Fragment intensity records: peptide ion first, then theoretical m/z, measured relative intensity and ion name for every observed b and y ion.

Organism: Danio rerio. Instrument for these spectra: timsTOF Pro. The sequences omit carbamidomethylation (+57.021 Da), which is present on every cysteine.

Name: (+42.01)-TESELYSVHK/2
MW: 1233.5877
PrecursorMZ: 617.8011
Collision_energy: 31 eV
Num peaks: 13
273.108 27 b2+
284.172 46 y2+
360.140 8 b3+
383.240 32 y3+
470.272 56 y4+
489.183 21 b4+
602.267 55 b5+
633.336 100 y5+
746.420 58 y6+
875.462 33 y7+
962.494 23 y8+
1088.490 9 b9+
1091.537 8 y9+

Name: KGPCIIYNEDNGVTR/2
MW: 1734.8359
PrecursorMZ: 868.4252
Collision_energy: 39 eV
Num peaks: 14
432.257 46 y4+
443.207 74 b4+
546.299 100 y5+
556.291 35 b5+
661.326 32 y6+
669.375 45 b6+
790.369 34 y7+
832.439 8 b7+
904.412 31 y8+
946.482 8 b8+
1067.475 16 y9+
1075.524 30 b9+
1180.559 21 y10+
1190.551 33 b10+

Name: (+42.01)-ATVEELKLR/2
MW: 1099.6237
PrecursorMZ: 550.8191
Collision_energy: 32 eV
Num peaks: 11
215.103 30 b2+
288.203 71 y2+
314.171 100 b3+
416.298 52 y3+
443.214 26 b4+
529.382 39 y4+
572.256 13 b5+
658.425 60 y5+
787.467 83 y6+
886.536 47 y7+
987.583 48 y8+

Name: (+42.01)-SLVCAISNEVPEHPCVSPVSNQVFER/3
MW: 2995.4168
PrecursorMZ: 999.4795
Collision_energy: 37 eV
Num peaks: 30
243.134 11 b2+
304.162 21 y2+
342.202 19 b3+
451.230 6 y3+
502.233 55 b4+
538.280 35 y9++
550.298 15 y4+
573.270 52 b5+
581.796 28 y10++
686.354 79 b6+
759.872 22 y13++
773.386 24 b7+
792.400 5 y6+
828.402 26 y14++
879.432 6 y7+
941.449 100 y16++
990.983 38 y17++
1016.472 28 b9+
1055.505 20 y18++
1059.503 15 b19++
1075.553 20 y9+
1112.526 24 y19++
1115.540 21 b10+
1156.042 72 y20++
1212.584 27 y21++
1212.593 28 b11+
1248.103 36 y22++
1328.118 22 y23++
1377.652 16 y24++
1411.660 5 b25++

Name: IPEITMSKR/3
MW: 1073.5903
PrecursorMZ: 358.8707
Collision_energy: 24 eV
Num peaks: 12
303.214 18 y2+
311.671 17 y5++
340.187 30 b3+
368.213 16 y6++
390.246 64 y3+
432.734 12 y7++
453.271 12 b4+
481.260 33 y8++
521.286 55 y4+
622.334 100 y5+
735.418 43 y6+
864.461 38 y7+

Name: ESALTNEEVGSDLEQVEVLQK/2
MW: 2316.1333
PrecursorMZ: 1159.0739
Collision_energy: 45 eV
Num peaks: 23
275.171 75 y2+
288.119 47 b3+
388.255 88 y3+
401.203 37 b4+
487.324 100 y4+
502.251 62 b5+
616.294 34 b6+
616.366 43 y5+
715.435 49 y6+
745.336 64 b7+
843.493 30 y7+
874.379 54 b8+
972.536 12 y8+
973.447 45 b9+
1030.469 27 b10+
1085.620 25 y9+
1117.501 29 b11+
1200.647 20 y10+
1232.528 24 b12+
1287.679 31 y11+
1344.701 11 y12+
1443.769 11 y13+
1474.654 60 b14+

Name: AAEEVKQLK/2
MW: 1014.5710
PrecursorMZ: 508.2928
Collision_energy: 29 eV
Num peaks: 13
260.197 15 y2+
272.124 19 b3+
388.255 100 y3+
401.167 68 b4+
500.235 31 b5+
516.350 100 y4+
615.419 79 y5+
628.330 4 b6+
744.461 66 y6+
756.389 11 b7+
869.473 13 b8+
873.504 26 y7+
944.541 40 y8+

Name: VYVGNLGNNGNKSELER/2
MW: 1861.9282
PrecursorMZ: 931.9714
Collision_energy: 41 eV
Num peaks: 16
263.139 12 b2+
304.162 11 y2+
362.207 16 b3+
417.246 7 y3+
419.229 10 b4+
533.272 14 b5+
546.288 11 y4+
633.320 13 y5+
646.356 11 b6+
703.377 14 b7+
761.415 2 y6+
931.463 12 b9+
932.480 100 y8+
1046.522 9 y9+
1217.587 7 y11+
1230.623 2 b12+

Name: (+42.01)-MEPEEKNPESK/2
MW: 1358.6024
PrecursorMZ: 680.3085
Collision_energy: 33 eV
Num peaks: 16
234.145 43 y2+
303.101 100 b2+
363.187 55 y3+
400.154 32 b3+
460.240 81 y4+
574.283 42 y5+
658.239 35 b5+
702.378 66 y6+
786.334 11 b6+
831.421 54 y7+
900.377 29 b7+
960.463 40 y8+
1057.516 65 y9+
1126.472 9 b9+
1186.559 62 y10+
1213.504 8 b10+

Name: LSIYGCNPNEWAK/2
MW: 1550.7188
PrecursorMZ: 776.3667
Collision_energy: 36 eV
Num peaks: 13
201.123 33 b2+
218.150 62 y2+
314.207 92 b3+
404.229 15 y3+
477.271 39 b4+
533.272 100 y4+
744.367 57 y6+
808.366 16 b7+
858.410 67 y7+
1018.441 39 y8+
1019.461 18 b9+
1075.463 62 y9+
1238.526 43 y10+